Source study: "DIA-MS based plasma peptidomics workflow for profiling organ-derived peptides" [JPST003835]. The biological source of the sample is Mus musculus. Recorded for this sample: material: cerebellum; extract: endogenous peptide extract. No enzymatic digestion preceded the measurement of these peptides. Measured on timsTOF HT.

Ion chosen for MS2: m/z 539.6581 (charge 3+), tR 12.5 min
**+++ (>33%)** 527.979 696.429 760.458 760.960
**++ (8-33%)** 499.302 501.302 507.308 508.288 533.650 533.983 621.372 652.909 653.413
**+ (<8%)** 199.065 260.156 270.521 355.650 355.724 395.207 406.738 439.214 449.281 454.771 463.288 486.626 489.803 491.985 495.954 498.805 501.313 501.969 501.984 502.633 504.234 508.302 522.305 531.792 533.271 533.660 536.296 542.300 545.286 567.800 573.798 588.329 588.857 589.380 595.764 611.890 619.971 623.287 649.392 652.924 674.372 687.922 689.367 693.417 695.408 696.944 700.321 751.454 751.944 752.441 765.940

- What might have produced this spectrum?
  PQSKSRKIAILGYR - 99%

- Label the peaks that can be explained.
  696.429: y12^2+, 760.960: y13^2+ isotope, 760.458: y13^2+, 508.288: y4, 533.983: parent-NH3^3+, 621.372: y5, 652.909: y11^2+, 507.308: y13^3+, 533.650: parent-H2O^3+, 454.771: b8-NH3^2+, 395.207: y3, 687.922: y12-NH3^2+, 406.738: b7^2+, 751.454: y13-H2O^2+, 489.803: b9-H2O^2+, 463.288: b8^2+, 498.805: b9^2+, 588.857: y10^2+, 611.890: b11^2+, 751.944: y13-NH3^2+